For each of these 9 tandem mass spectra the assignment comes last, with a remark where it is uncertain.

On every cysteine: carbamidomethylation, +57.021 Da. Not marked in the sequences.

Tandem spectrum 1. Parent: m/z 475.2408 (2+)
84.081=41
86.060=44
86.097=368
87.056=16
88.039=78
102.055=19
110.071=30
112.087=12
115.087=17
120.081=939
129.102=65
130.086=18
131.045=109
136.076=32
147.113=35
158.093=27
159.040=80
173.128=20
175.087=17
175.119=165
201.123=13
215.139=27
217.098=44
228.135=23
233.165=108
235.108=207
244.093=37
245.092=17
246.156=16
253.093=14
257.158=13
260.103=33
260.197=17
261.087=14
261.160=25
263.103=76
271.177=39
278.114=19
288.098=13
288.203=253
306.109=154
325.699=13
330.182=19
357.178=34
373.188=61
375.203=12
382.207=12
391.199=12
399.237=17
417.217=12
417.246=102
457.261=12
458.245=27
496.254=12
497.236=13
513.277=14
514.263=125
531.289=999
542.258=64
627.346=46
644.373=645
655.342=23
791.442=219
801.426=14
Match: [+42.0106]-DFINELR selected as M+1
Confidence: 0.90
Alternatives: n/a
Mods: acetylation on the N-terminus
Theoretical neutral mass: 947.4712 Da
Order not shown by the fragments: none
Annotated peaks:
| m/z | ion |
|---|---|
| 86.10 | immonium L/I |
| 87.06 | immonium N |
| 88.04 | immonium D |
| 102.06 | immonium E |
| 112.09 | immonium R-NH3 |
| 120.08 | immonium F |
| 158.09 | y1-NH3 |
| 175.12 | y1 |
| 228.14 | internal-IN |
| 233.17 | internal-FI-CO |
| 244.09 | internal-NE |
| 261.16 | internal-FI |
| 271.18 | y2-NH3 |
| 288.20 | y2 |
| 357.18 | internal-INE |
| 375.20 | internal-FIN |
| 399.24 | y3-H2O |
| 417.25 | y3 |
| 513.28 | y4-H2O |
| 514.26 | y4-NH3 |
| 531.29 | y4 |
| 627.35 | y5-NH3 |
| 644.37 | y5 |
| 791.44 | y6 |

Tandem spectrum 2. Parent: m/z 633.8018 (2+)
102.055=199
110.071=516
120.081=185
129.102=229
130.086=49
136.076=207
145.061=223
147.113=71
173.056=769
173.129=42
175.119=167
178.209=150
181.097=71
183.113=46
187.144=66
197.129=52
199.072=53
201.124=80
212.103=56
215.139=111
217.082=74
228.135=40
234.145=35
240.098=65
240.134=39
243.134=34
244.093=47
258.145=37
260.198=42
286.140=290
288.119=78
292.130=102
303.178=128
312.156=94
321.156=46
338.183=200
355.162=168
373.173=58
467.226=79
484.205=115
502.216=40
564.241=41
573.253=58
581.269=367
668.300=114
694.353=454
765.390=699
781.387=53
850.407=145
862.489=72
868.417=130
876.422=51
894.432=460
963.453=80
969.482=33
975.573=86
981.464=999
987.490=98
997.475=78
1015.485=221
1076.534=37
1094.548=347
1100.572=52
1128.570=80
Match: [+42.0106]-ELSEALNEYR selected as M+1
Confidence: 0.90
Alternatives: n/a
Mods: acetylation on the N-terminus
Theoretical neutral mass: 1264.5935 Da
Order not shown by the fragments: none
Annotated peaks:
| m/z | ion |
|---|---|
| 102.06 | immonium E |
| 136.08 | immonium Y |
| 173.13 | internal-LS-CO |
| 175.12 | y1 |
| 183.11 | internal-LS-H2O |
| 199.07 | internal-SE-H2O |
| 201.12 | internal-LS |
| 217.08 | internal-SE |
| 228.14 | internal-LN |
| 244.09 | internal-NE |
| 288.12 | internal-SEA |
| 321.16 | y2-NH3 |
| 338.18 | y2 |
| 467.23 | y3 |
| 564.24 | y4-NH3 |
| 581.27 | y4 |
| 694.35 | y5 |
| 765.39 | y6 |
| 876.42 | y7-H2O |
| 894.43 | y7 |
| 963.45 | y8-H2O |
| 981.46 | y8 |
| 1076.53 | y9-H2O |
| 1094.55 | y9 |

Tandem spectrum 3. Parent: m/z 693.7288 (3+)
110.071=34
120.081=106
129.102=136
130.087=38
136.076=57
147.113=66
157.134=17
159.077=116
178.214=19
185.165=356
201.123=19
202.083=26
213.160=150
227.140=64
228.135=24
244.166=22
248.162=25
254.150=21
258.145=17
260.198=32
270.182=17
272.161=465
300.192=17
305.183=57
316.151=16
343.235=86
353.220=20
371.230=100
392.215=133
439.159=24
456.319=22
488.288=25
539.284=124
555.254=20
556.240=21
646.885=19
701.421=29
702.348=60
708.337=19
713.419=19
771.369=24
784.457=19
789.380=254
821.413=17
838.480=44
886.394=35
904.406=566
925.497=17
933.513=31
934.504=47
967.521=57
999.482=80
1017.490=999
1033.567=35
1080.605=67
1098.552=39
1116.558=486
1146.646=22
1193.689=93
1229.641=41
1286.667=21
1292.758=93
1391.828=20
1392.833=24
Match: unidentified

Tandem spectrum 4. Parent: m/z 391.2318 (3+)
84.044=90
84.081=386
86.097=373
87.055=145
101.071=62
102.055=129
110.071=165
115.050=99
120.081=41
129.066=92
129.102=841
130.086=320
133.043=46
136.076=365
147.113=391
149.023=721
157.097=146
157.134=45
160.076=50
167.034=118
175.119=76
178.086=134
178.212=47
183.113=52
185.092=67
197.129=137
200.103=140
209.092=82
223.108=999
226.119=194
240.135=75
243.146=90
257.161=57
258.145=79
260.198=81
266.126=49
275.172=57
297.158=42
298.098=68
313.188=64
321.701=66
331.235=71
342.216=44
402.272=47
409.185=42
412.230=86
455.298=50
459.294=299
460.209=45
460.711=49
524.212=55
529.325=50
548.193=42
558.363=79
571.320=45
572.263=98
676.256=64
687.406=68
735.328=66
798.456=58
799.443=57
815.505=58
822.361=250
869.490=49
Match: [+42.0106]-ANKKEVGAAIK selected as M+1
Confidence: 0.85
Alternatives: n/a
Mods: acetylation on the N-terminus
Theoretical neutral mass: 1169.6768 Da
Order not shown by the fragments: N2-K3
Annotated peaks:
| m/z | ion |
|---|---|
| 84.04 | immonium E-H2O |
| 84.08 | immonium K-NH3 |
| 86.10 | immonium L/I |
| 87.06 | immonium N |
| 102.06 | immonium E |
| 129.10 | y1-H2O |
| 130.09 | y1-NH3 |
| 147.11 | y1 |
| 200.10 | a2 |
| 260.20 | y2 |
| 313.19 | internal-GAAI |
| 331.24 | y3 |
| 402.27 | y4 |
| 459.29 | y5 |
| 529.33 | y10++ |
| 558.36 | y6 |
| 687.41 | y7 |
| 815.51 | y8 |

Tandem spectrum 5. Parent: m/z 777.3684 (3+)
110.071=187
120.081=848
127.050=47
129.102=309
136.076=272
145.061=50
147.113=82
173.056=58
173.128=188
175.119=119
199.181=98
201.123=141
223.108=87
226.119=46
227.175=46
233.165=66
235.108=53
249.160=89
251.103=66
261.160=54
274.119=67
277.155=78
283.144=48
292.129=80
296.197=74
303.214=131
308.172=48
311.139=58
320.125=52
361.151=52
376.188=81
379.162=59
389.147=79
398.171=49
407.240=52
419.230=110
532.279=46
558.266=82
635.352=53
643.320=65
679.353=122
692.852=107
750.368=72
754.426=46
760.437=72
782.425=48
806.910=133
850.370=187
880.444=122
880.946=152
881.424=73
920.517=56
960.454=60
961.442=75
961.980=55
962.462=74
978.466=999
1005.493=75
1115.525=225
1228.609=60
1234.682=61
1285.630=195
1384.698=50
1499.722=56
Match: N[+0.9840]GFSYFLDVGLHPSDFNDRK selected as M+1
Confidence: 0.99
Alternatives: n/a
Mods: deamidation on N1
Theoretical neutral mass: 2328.0811 Da
Order not shown by the fragments: N1-G2, P13-D15, F16-D18
Annotated peaks:
| m/z | ion |
|---|---|
| 110.07 | immonium H |
| 120.08 | immonium F |
| 129.10 | y1-H2O |
| 136.08 | immonium Y |
| 145.06 | a2 |
| 147.11 | y1 |
| 173.06 | b2 |
| 223.11 | internal-SY-CO |
| 233.17 | internal-FL-CO |
| 235.11 | internal-FS |
| 251.10 | internal-SY |
| 261.16 | internal-FL |
| 283.14 | internal-YF-CO |
| 292.13 | a3 |
| 303.21 | y2 |
| 308.17 | internal-GLH |
| 311.14 | internal-YF |
| 320.13 | b3 |
| 376.19 | internal-FLD |
| 389.15 | b4-H2O |
| 398.17 | internal-FSY |
| 407.24 | internal-VGLH |
| 558.27 | y9++ |
| 643.32 | y11++ |
| 679.35 | y5 |
| 692.85 | y12++ |
| 750.37 | y13++ |
| 806.91 | y14++ |
| 880.44 | y15++ |
| 880.95 | y15++ 13C |
| 960.45 | y8-H2O |
| 961.44 | y8-NH3 |
| 961.98 | y16++ |
| 962.46 | y8-NH3 13C |
| 978.47 | y8 |
| 1005.49 | y17++ |
| 1115.53 | y9 |
| 1228.61 | y10 |
| 1285.63 | y11 |
| 1384.70 | y12 |
| 1499.72 | y13 |

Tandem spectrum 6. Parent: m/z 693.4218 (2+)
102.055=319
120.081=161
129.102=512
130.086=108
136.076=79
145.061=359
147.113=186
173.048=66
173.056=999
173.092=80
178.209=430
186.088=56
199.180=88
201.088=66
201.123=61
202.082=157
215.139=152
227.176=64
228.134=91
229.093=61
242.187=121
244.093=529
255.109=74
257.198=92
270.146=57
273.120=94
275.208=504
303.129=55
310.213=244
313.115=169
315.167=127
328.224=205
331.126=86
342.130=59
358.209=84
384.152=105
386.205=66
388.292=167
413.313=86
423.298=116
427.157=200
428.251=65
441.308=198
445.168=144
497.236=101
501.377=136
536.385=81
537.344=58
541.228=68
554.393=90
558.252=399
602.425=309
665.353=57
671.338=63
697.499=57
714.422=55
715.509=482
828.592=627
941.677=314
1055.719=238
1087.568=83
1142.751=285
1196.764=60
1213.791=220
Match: [+42.0106]-EASNLLLTLIKK selected as M+1
Confidence: 0.50
Alternatives: [+42.0106]-EASN[+0.9840]LLLTLIKK - 0.40
The 1 Da shift has two readings: isotope or deamidation.
Annotated peaks under the best match:
| m/z | ion |
|---|---|
| 102.06 | immonium E |
| 129.10 | y1-H2O |
| 130.09 | y1-NH3 |
| 147.11 | y1 |
| 255.11 | internal-ASN-H2O |
| 257.20 | y2-H2O |
| 273.12 | internal-ASN |
| 275.21 | y2 |
| 310.21 | internal-LLT-H2O |
| 315.17 | internal-SNL |
| 328.22 | internal-LLT |
| 386.21 | internal-ASNL |
| 388.29 | y3 |
| 428.25 | internal-SNLL |
| 441.31 | internal-LLLT |
| 501.38 | y4 |
| 602.43 | y5 |
| 697.50 | y6-H2O |
| 715.51 | y6 |
| 828.59 | y7 |
| 941.68 | y8 |
| 1055.72 | y9 |
| 1142.75 | y10 |
| 1196.76 | y11-NH3 |
| 1213.79 | y11 |

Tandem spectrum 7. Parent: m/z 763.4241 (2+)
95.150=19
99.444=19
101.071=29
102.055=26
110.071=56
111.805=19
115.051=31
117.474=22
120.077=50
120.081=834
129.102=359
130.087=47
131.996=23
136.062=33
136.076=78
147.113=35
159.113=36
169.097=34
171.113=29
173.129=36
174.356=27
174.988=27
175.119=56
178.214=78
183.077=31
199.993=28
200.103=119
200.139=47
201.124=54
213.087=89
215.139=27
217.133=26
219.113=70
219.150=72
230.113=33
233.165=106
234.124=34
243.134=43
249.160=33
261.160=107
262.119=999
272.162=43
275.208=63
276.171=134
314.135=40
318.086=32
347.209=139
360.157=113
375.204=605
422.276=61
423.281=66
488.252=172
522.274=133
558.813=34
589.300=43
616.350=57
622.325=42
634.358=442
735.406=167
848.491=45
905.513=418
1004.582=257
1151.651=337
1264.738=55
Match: [+42.0106]-AFIFVGITPDFKK selected as M+1
Confidence: 0.90
Alternatives: n/a
Mods: acetylation on the N-terminus
Theoretical neutral mass: 1523.8388 Da
Order not shown by the fragments: A1-F2, P9-D10
Annotated peaks:
| m/z | ion |
|---|---|
| 120.08 | immonium F |
| 129.10 | y1-H2O |
| 130.09 | y1-NH3 |
| 147.11 | y1 |
| 272.16 | internal-GIT |
| 275.21 | y2 |
| 314.14 | internal-TPD |
| 360.16 | internal-PDF |
| 422.28 | y3 |
| 488.25 | internal-PDFK |
| 616.35 | y5-H2O |
| 634.36 | y5 |
| 735.41 | y6 |
| 848.49 | y7 |
| 905.51 | y8 |
| 1004.58 | y9 |
| 1151.65 | y10 |
| 1264.74 | y11 |

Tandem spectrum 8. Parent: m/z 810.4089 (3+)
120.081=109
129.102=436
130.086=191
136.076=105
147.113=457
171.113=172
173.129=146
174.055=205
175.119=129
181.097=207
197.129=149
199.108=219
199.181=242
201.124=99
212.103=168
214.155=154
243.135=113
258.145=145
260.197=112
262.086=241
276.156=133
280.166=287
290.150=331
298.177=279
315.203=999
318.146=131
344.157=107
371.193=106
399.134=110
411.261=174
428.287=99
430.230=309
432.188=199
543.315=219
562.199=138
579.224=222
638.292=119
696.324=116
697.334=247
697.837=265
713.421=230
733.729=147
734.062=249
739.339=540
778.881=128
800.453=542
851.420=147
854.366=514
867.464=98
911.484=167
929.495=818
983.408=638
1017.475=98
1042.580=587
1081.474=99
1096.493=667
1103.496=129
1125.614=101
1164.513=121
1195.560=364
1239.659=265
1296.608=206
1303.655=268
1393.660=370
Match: no reliable match

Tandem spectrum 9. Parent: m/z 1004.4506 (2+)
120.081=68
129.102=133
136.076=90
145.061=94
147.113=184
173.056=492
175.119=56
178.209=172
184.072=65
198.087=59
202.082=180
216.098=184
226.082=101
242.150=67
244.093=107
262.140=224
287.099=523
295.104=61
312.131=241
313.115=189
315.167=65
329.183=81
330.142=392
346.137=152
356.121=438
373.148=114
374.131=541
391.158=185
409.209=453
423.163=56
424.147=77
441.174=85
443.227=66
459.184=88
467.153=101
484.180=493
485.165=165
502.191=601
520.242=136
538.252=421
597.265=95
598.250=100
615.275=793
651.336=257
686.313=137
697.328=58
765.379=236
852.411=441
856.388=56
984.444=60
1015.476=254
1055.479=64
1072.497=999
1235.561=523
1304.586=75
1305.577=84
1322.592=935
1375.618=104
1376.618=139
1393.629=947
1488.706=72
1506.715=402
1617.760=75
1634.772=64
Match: [+42.0106]-EN[+0.9840]SQLASYGYSNLEFDK
Confidence: 0.90
Alternatives: n/a
Mods: acetylation on the N-terminus and deamidation on N2
Theoretical neutral mass: 2006.8745 Da
Order not shown by the fragments: E1-S3
Annotated peaks:
| m/z | ion |
|---|---|
| 120.08 | immonium F |
| 129.10 | y1-H2O |
| 136.08 | immonium Y |
| 147.11 | y1 |
| 184.07 | internal-SN-H2O |
| 198.09 | internal-SQ-H2O |
| 202.08 | internal-SN |
| 216.10 | internal-SQ |
| 242.15 | internal-QL |
| 262.14 | y2 |
| 315.17 | internal-SNL |
| 329.18 | internal-SQL |
| 409.21 | y3 |
| 520.24 | y4-H2O |
| 538.25 | y4 |
| 651.34 | y5 |
| 765.38 | y6 |
| 852.41 | y7 |
| 1015.48 | y8 |
| 1055.48 | y9-NH3 |
| 1072.50 | y9 |
| 1235.56 | y10 |
| 1304.59 | y11-H2O |
| 1305.58 | y11-NH3 |
| 1322.59 | y11 |
| 1375.62 | y12-H2O |
| 1376.62 | y12-H2O 13C |
| 1393.63 | y12 |
| 1488.71 | y13-H2O |
| 1506.72 | y13 |
| 1617.76 | y14-NH3 |
| 1634.77 | y14 |

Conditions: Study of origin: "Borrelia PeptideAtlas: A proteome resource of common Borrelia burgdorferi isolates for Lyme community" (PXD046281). The material is from Borreliella burgdorferi. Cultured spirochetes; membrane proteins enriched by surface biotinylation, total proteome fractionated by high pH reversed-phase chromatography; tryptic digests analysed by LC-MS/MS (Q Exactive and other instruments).